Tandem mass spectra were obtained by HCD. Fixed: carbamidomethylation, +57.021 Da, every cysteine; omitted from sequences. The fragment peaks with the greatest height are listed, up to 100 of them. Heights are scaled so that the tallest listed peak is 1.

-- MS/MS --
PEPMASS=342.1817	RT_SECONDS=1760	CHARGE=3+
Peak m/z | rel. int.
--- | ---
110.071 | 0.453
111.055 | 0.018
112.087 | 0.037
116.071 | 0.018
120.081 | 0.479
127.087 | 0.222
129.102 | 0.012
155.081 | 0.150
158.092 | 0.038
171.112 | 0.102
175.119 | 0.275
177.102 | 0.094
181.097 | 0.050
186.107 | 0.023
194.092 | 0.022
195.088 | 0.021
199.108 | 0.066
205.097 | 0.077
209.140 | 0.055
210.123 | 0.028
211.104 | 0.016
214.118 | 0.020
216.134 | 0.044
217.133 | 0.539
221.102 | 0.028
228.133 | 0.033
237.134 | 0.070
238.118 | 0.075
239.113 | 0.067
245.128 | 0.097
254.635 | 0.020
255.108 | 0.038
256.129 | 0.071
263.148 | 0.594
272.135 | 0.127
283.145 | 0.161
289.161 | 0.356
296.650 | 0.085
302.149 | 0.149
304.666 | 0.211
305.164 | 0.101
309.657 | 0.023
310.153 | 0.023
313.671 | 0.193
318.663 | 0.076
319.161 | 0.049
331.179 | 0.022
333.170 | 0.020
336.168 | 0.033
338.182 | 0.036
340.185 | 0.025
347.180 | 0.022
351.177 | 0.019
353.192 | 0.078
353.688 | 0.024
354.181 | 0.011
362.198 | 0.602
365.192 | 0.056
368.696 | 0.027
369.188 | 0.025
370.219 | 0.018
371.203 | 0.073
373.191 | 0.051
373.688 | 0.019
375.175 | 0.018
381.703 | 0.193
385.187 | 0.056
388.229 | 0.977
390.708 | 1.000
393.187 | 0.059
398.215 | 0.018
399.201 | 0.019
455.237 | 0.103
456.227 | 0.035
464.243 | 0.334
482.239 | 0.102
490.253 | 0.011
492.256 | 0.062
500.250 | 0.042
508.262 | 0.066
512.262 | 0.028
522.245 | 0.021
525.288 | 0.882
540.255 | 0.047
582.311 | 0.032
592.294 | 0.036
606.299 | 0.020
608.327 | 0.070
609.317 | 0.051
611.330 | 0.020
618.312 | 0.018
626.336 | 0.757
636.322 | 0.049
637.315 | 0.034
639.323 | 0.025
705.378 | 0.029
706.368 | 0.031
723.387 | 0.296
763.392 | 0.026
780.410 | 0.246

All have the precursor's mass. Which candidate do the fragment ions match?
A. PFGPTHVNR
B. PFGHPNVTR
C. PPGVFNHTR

It is A, PFGPTHVNR. Matched ions (b and y): 18 for A, 8 for B and 2 for C.

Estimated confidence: 99%
Annotation: 110.071: immonium H | 112.087: immonium R-NH3 | 120.081: immonium F | 127.087: int GP-CO | 155.081: int GP | 158.092: y1-NH3 | 171.112: int PT-CO | 175.119: y1 | 177.102: int FG-CO | 181.097: int PT-H2O | 186.107: y3-NH3 2+ | 199.108: int PT | 205.097: int FG | 209.140: int HV-CO | 214.118: int VN | 217.133: a2 | 221.102: int TH-H2O | 237.134: int HV | 238.118: int GPT-H2O | 239.113: int TH | 245.128: b2 | 254.635: y4-NH3 2+ | 256.129: int GPT | 263.148: y4 2+ | 272.135: y2-NH3 | 289.161: y2 | 302.149: b3 | 304.666: y5-H2O 2+ | 310.153: b6-H2O 2+ | 313.671: y5 2+ | 319.161: b6 2+ | 336.168: int PTH | 338.182: int THV | 351.177: int HVN | 353.192: y6-H2O 2+ | 353.688: y6-NH3 2+ | 362.198: y6 2+ | 368.696: b7 2+ | 370.219: y3-H2O | 371.203: y3-NH3 | 381.703: y7-H2O 2+ | 388.229: y3 | 390.708: y7 2+ | 393.187: int GPTH | 399.201: b4 | 455.237: y8-H2O 2+ | 464.243: y8 2+ | 482.239: b5-H2O | 500.250: b5 | 508.262: y4-NH3 | 525.288: y4 | 608.327: y5-H2O | 626.336: y5 | 705.378: y6-H2O | 706.368: y6-NH3 | 723.387: y6 | 780.410: y7